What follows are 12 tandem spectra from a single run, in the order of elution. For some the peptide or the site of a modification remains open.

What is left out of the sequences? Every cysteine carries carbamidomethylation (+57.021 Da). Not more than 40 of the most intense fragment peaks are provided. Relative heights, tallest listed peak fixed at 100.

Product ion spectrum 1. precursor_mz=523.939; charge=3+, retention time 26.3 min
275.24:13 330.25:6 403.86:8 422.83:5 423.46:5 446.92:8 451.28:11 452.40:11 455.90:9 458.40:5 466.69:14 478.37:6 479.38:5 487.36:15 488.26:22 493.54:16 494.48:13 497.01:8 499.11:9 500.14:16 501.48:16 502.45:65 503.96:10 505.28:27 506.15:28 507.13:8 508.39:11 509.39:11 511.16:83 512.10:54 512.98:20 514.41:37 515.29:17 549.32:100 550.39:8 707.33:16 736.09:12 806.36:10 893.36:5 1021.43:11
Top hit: VGGAEHSPASQPSLAR(+6), 90%
Species: Mus musculus
Residues whose order the peaks leave open: G3-S7, P8-A9, P12-R16
Peak assignments:
275.24	y5(2+)
403.86	b9(2+)
466.69	y9(2+)
501.48	y10-18(2+)
502.45	b11-18(2+)
511.16	b11(2+)
549.32	y5
550.39	y5 isotope
707.33	y14(2+)
736.09	y15(2+)
806.36	b9
893.36	b10
1021.43	b11

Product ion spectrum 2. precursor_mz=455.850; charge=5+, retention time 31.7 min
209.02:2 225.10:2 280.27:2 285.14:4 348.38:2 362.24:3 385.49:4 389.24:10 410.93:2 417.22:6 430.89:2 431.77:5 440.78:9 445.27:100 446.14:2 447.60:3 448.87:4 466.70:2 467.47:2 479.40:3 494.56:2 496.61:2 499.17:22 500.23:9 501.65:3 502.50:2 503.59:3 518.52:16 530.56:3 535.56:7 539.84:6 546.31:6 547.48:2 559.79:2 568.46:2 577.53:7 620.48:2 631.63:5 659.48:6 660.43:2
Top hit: HFVDSHHQK(+6)PVNAIIEHVR(+6), 99%
Species: Mus musculus
Residues whose order the peaks leave open: H1-F2, V3-D4, S5-H6, H7-I14, V18-R19
Peak assignments:
280.27	y2
285.14	b2
417.22	y3
499.17	b4
500.23	b4 isotope
518.52	y13(3+)
546.31	y4
547.48	y4 isotope
659.48	y5
660.43	y5 isotope

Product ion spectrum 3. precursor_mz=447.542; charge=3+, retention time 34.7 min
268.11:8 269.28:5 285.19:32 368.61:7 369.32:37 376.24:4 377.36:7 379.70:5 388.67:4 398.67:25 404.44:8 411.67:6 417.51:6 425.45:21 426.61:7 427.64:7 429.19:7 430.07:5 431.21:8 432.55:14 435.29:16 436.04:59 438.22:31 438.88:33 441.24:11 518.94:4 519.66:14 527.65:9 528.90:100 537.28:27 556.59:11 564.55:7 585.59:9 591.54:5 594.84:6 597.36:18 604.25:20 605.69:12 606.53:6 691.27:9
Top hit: no confident match

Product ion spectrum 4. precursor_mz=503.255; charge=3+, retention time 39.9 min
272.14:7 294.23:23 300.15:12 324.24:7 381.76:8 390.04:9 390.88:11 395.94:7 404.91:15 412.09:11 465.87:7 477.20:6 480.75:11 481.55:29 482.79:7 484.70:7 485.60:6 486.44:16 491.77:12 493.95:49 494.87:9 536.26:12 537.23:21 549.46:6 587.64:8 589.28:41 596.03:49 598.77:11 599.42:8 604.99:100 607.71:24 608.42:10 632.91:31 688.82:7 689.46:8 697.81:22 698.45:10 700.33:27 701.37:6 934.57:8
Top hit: IWHHSFYNELR(+6), 99%
Residues whose order the peaks leave open: S5-F6, N8-E9, L10-R11
Peak assignments:
272.14	a2
294.23	y2
300.15	b2
404.91	b6(2+)
465.87	y10(3+)
477.20	b7-18(2+)
486.44	b7(2+)
536.26	y8(2+)
537.23	y4
596.03	y9-18(2+)
598.77	b9-18(2+)
604.99	y9(2+)
607.71	b9(2+)
688.82	y10-18(2+)
697.81	y10(2+)
700.33	y5
701.37	y5 isotope
934.57	y7

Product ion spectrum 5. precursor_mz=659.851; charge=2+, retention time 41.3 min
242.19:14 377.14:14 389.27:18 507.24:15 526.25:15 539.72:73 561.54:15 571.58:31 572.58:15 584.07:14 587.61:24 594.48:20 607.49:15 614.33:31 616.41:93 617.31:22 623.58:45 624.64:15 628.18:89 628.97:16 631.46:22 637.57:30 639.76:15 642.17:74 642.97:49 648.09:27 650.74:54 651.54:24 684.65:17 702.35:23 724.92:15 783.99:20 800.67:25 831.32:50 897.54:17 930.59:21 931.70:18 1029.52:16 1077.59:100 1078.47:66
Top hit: LQM(ox)VEMPLAHK(+6), 99%
Species: Mus musculus
Residues whose order the peaks leave open: L1-Q2, P7-A9, H10-K11
Peak assignments:
242.19	b2
389.27	b3
539.72	y9(2+)
571.58	y5
572.58	y5 isotope
594.48	y10-18(2+)
650.74	prec-18(2+)
702.35	y6
831.32	y7
930.59	y8
1029.52	b9
1077.59	y9
1078.47	y9 isotope

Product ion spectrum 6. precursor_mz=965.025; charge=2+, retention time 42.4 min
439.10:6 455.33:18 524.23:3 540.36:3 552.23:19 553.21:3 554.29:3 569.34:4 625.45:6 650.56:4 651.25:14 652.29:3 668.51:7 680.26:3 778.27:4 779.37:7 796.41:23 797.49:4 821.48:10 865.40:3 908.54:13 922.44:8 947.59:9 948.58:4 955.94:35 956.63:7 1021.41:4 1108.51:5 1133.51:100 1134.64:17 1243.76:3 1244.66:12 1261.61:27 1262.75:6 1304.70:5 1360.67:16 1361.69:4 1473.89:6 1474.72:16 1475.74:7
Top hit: unidentified

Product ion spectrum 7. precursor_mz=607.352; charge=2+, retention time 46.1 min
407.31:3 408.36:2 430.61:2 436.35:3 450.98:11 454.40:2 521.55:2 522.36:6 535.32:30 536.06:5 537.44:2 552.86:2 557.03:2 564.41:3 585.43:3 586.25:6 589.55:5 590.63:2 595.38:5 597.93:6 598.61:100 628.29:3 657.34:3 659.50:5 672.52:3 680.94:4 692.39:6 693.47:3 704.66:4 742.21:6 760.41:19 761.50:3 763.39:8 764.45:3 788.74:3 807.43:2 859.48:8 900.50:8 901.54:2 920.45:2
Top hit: GSPLVTHDLLR(+6), 99%
Species: Mus musculus
Residues whose order the peaks leave open: G1-S2, P3-L4, L10-R11
Peak assignments:
407.31	y3
436.35	b5-18
454.40	b5
522.36	y4
535.32	y9(2+)
598.61	prec-18(2+)
659.50	y5
692.39	b7
693.47	b7 isotope
760.41	y6
761.50	y6 isotope
807.43	b8
859.48	y7
920.45	b9

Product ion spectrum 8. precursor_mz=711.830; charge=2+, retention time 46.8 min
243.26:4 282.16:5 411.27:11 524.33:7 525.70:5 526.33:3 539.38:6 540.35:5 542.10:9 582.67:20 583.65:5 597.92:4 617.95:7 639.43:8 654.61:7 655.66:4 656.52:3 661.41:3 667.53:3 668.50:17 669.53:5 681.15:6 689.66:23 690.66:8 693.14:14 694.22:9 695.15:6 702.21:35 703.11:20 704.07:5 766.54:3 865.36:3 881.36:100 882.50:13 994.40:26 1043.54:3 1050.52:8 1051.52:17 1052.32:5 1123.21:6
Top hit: EGLELPEDEEEK(+6), 99%
Residues whose order the peaks leave open: E1-E4, E7-E9, E10-K12
Peak assignments:
411.27	y3
524.33	b5-18
542.10	b5
639.43	b6
865.36	b8-18
881.36	y7
882.50	y7 isotope
994.40	y8

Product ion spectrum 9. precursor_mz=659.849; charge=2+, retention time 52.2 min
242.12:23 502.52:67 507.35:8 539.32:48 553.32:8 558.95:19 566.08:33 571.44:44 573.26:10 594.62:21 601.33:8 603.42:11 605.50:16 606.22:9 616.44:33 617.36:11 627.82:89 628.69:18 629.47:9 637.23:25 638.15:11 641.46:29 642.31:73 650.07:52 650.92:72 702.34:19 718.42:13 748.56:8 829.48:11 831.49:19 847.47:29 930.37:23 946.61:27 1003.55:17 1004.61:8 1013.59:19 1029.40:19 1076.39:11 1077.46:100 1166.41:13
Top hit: LQMVEM(ox)PLAHK(+6), 90%; or LQM(ox)VEMPLAHK(+6), 10%
Species: Mus musculus
Residues whose order the peaks leave open: P7-A9
Peak assignments under the best match:
242.12	b2
539.32	y9(2+)
553.32	y5-18
571.44	y5
601.33	b5
603.42	y10(2+)
650.92	prec-18(2+)
718.42	y6
748.56	b6
829.48	y7-18
847.47	y7
946.61	y8
1029.40	b9
1077.46	y9
1166.41	b10

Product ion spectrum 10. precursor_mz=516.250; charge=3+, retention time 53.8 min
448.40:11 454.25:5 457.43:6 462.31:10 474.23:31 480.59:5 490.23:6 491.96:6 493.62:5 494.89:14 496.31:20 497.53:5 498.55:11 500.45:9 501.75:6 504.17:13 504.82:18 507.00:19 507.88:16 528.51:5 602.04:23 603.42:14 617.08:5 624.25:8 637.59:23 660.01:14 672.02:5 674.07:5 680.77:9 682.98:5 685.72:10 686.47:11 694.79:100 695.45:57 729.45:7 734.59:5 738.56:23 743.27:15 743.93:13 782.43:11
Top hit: ASDAFHFFQSGQAK(+6), 99%
Species: Mus musculus
Residues whose order the peaks leave open: H6-F8, S10-K14
Peak assignments:
462.31	b8(2+)
474.23	b5-18
496.31	y5
528.51	y9(2+)
602.04	y10(2+)
624.25	y6
637.59	y11(2+)
694.79	y12(2+)
738.56	y13(2+)

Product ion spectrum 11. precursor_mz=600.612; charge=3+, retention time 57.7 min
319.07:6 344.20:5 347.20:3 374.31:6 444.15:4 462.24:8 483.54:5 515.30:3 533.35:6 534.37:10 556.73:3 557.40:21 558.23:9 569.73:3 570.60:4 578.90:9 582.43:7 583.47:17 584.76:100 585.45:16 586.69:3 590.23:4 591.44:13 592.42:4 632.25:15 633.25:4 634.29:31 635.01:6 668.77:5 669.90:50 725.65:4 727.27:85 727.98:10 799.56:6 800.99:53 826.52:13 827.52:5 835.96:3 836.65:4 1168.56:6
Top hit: AGAFDAVPCYHWSAGGK(+6), 90%
Species: Mus musculus
Residues whose order the peaks leave open: A1-G2, P8-K17
Peak assignments:
347.20	b4
444.15	b5-18
462.24	b5
515.30	b6-18
533.35	b6
534.37	y14(3+)
584.76	y10(2+)
632.25	b7
633.25	b7 isotope
634.29	y11(2+)
669.90	y12(2+)
727.27	y13(2+)
800.99	y14(2+)
836.65	y15(2+)
1168.56	y10

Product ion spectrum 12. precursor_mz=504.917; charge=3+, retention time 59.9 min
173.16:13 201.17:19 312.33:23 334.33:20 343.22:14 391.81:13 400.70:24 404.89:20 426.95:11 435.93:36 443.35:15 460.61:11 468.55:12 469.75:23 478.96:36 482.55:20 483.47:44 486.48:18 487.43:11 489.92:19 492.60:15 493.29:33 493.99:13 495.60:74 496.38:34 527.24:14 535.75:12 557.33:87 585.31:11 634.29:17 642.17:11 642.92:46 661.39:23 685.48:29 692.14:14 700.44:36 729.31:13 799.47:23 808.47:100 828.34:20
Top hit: LDYHISVQNMMR(+6), 99%
Species: Mus musculus
Residues whose order the peaks leave open: Y3-V7, M11-R12
Peak assignments:
201.17	a2
312.33	y2
443.35	y3
478.96	b8(2+)
535.75	b9(2+)
557.33	y4
642.92	y10(2+)
685.48	y5
700.44	y11(2+)

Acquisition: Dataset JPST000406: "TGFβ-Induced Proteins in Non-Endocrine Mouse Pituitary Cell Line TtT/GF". Sample species: Mus musculus. Conditions of this sample: strain: TtT/GF; material: cultured cells; silac mix: vehicle (light) and TGFβ (heavy); fraction: fraction 16. The protease here was trypsin. Measurements were performed with LTQ Orbitrap as the instrument. Fragment tolerance: 0.5 m/z.